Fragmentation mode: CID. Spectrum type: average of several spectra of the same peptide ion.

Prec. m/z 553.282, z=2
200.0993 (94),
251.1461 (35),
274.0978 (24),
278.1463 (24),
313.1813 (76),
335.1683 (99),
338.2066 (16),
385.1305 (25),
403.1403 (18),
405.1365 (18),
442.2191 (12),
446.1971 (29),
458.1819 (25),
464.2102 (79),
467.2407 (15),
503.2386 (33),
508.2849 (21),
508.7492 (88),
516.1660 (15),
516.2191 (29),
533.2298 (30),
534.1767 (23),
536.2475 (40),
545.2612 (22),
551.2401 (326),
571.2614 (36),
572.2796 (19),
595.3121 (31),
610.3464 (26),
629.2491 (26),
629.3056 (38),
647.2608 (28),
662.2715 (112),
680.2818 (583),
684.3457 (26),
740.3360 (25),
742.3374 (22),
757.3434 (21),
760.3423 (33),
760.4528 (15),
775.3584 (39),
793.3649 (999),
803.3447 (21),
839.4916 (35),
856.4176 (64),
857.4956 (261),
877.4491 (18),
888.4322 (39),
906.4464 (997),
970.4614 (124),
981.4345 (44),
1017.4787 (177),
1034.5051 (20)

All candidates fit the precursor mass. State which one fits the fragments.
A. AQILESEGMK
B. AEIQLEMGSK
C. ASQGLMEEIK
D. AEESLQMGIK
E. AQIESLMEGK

Option A, AQILESEGMK.

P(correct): 99%
Peak identities:
ion	m/z
b2	200.0993
SEG internal	274.0978
y2	278.1463
b3	313.1813
y3	335.1683
ESEG internal	403.1403
SEGM internal	405.1365
y4-H2O	446.1971
y4	464.2102
y9-H2O^2	508.7492
y5-H2O	533.2298
y5	551.2401
y6-H2O	662.2715
y6	680.2818
y7-H2O	775.3584
y7	793.3649
y8-H2O	888.4322
y8	906.4464
y9-NH3	1017.4787
y9	1034.5051